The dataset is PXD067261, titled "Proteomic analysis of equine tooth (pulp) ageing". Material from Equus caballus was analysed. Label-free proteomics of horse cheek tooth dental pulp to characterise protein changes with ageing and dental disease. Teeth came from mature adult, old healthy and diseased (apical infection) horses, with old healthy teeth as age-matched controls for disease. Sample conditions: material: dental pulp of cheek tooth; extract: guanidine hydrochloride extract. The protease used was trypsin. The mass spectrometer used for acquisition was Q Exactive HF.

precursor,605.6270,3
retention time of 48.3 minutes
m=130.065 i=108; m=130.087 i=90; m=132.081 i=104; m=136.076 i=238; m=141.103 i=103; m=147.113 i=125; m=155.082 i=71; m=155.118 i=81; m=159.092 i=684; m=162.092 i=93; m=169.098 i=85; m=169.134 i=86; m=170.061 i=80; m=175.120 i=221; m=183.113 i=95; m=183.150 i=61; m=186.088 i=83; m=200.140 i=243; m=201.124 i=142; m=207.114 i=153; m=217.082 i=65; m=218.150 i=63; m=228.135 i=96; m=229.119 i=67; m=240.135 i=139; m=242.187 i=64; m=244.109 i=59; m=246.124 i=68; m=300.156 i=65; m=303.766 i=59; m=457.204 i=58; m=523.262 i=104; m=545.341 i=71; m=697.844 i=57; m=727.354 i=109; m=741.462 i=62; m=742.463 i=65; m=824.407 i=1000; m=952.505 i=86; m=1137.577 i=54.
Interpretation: FSWGAEGQKPGFGYGAR
Conf.: very likely
Elemental formula: C84H115N23O23
Precursor error: +3.1 ppm
Share of listed intensity explained: 55%
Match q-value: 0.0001
Species: Equus caballus
Precursor neutral mass: 1813.859 Da
Stretches of unproven order: F1-W3, G4-E6, G7-Q8, G11-F12, G13-A16
Assignments: [(136.076, "immonium Y"), (155.082, "PG internal"), (159.092, "immonium W"), (175.120, "y1"), (186.088, "GQ internal"), (207.114, "a2"), (244.109, "WG internal"), (523.262, "y5"), (697.844, "y14^2"), (727.354, "y7"), (824.407, "y8"), (952.505, "y9"), (1137.577, "y11")]